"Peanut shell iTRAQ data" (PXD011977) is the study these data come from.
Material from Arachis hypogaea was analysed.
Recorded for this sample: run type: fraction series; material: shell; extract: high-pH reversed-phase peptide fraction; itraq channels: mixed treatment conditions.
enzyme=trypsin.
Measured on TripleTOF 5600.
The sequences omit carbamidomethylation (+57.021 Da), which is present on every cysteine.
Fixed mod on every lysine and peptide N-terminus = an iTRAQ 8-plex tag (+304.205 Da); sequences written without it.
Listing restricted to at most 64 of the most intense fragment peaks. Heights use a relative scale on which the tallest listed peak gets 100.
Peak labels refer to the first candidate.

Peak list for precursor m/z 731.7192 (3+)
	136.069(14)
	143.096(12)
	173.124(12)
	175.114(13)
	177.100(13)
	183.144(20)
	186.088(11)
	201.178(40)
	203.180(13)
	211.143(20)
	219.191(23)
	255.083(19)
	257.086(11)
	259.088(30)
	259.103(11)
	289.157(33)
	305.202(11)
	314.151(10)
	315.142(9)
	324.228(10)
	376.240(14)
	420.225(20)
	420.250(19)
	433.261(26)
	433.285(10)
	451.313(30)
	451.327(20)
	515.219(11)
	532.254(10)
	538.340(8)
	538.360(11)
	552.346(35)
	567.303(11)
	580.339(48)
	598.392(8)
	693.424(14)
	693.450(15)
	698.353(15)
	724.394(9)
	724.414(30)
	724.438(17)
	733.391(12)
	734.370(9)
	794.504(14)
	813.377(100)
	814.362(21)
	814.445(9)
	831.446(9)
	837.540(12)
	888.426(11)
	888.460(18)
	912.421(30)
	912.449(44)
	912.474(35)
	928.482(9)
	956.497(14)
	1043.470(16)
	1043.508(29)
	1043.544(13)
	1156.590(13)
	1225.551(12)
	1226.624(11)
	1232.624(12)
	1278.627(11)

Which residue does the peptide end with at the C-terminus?
Lysine (K)

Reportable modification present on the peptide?
The answer is no.

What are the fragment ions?
y1+ +K: 451.313
y2+ +S: 538.360
y4+ +GE: 724.414
b2+ +DF: 567.303
b3+ +M: 698.353
b4+ +D: 813.377
b5+ +V: 912.449
b6+ +M: 1043.470
b7+ +I: 1156.590

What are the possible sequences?
DFMDVMISILGESK [secure]